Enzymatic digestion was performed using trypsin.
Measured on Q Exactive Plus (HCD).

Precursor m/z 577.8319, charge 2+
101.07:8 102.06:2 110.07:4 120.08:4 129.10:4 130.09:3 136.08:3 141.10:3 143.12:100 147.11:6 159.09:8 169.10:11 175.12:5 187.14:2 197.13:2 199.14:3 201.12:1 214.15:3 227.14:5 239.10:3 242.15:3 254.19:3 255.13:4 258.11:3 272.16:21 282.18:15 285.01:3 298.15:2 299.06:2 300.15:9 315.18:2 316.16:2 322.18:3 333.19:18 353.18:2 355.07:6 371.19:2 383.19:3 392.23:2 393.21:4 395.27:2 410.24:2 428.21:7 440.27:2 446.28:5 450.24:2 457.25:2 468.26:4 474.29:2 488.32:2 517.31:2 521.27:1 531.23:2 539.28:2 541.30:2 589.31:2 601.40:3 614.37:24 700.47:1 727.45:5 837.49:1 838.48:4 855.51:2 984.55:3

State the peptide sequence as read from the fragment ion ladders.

At charge 2+, a precursor m/z of 577.8319 gives a neutral mass of 1153.649 Da.

y-ion series, C-terminus onward, starting at 19.018 (water plus a proton):
y1 147.11: +128.09 = K
y2 333.19: +186.08 = W
y3 446.28: +113.09 = L/I
y4 517.31: +71.03 = A
y5 614.37: +97.06 = P
y6 727.45: +113.08 = L/I
y7 855.51: +128.06 = Q
y8 984.55: +129.04 = E
The last y ion falls 170.11 short of MH+, which corresponds to L/I with the terminal +57.02

b ladder (N-terminus first), start = proton (1.007):
b(n) 300.15: +299.14 = an unread stretch
b(n) 428.21: +128.06 = Q
b(n) 541.30: +113.09 = L/I

This spectrum was matched to (cam)-LEQLPAIWK, which has a computed mass of 1153.650 Da. The mass differences alone cannot distinguish L from I.

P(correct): 0.85
Assigned peaks: y1 at 147.11 | y2 at 333.19 | y3 at 446.28 | y4 at 517.31 | y5 at 614.37 | y6 at 727.45 | y7 at 855.51 | y8 at 984.55 | b2 at 300.15 | b3 at 428.21 | b4 at 541.30 | y1-H2O at 129.10 | y1-NH3 at 130.09 | y2-H2O at 315.18 | y2-NH3 at 316.16 | y7-NH3 at 838.48 | a1 at 143.12 | a2 at 272.16 | PA-CO internal at 141.10 | PA internal at 169.10 | QL-CO internal at 214.15 | QL internal at 242.15 | EQ internal at 258.11 | LPA internal at 282.18 | EQL-H2O internal at 353.18 | EQL internal at 371.19 | LPAI internal at 395.27 | QLPA internal at 410.24 | PAIW internal at 468.26 | Q immonium at 101.07 | E immonium at 102.06 | W immonium at 159.09